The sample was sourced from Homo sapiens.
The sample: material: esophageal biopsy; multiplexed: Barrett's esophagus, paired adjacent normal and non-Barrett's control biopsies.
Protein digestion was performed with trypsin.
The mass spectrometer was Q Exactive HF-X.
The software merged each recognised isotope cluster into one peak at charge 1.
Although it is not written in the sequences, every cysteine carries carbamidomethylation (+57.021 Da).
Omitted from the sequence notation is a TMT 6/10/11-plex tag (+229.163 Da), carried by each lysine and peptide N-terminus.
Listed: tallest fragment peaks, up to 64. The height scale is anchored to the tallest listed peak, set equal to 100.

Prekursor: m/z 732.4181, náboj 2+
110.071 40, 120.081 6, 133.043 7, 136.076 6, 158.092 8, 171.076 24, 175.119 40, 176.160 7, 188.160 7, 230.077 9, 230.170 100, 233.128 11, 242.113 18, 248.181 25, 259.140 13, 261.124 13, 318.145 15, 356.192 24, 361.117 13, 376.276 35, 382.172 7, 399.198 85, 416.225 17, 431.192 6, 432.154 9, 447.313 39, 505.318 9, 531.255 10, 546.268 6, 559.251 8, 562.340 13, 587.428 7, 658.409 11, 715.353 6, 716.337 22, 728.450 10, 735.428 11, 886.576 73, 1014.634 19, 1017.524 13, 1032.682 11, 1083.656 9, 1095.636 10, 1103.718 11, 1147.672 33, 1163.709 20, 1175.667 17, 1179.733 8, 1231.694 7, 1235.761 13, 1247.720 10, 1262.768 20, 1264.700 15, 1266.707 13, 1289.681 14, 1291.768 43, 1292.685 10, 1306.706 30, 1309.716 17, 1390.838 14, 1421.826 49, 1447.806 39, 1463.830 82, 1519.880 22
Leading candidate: no reliable match
Observed mass: 1462.822 Da